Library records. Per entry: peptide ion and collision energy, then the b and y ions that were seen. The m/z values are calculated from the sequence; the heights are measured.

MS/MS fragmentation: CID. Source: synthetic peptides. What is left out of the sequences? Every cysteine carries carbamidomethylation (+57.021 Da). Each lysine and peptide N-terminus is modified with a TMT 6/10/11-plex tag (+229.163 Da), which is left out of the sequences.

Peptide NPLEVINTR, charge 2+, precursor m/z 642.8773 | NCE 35
276.167=1 (y2)
344.213=36 (b1)
390.210=2 (y3)
441.266=3 (b2)
503.294=5 (y4)
554.350=8 (b3)
602.362=32 (y5)
683.393=37 (b4)
731.405=9 (y6)
782.461=28 (b5)
844.489=4 (y7)
895.545=20 (b6)
941.541=100 (y8)
1009.588=9 (b7)
1110.636=4 (b8)

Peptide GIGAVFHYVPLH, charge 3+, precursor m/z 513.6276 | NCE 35
156.077=11 (y1)
269.161=2 (y2)
366.214=17 (y3)
383.206=17 (y6++)
400.276=10 (b2)
456.269=53 (b7++)
457.297=14 (b3)
465.282=17 (y4)
528.334=7 (b4)
537.800=55 (b8++)
587.335=100 (b9++)
626.846=3 (y11++)
627.403=18 (b5)
628.345=21 (y5)
635.861=14 (b10++)
692.403=70 (b11++)
765.404=7 (y6)
774.471=29 (b6)
911.530=2 (b7)
912.473=2 (y7)
1173.662=1 (b9)

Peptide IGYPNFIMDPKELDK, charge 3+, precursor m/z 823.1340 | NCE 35
343.254=1 (b1)
376.276=9 (y1)
400.276=2 (b2)
563.339=5 (b3)
594.374=100 (y6++)
604.387=2 (y3)
651.887=2 (y7++)
717.407=1 (y8++)
733.429=3 (y4)
774.435=3 (b5)
867.986=1 (b11++)
921.503=2 (b6)
932.508=2 (b12++)
953.031=9 (y12++)
989.050=1 (b13++)
1034.587=3 (b7)
1046.563=11 (b14++)
1063.074=4 (y14++)
1165.628=1 (b8)
1187.740=3 (y6)
1280.655=30 (b9)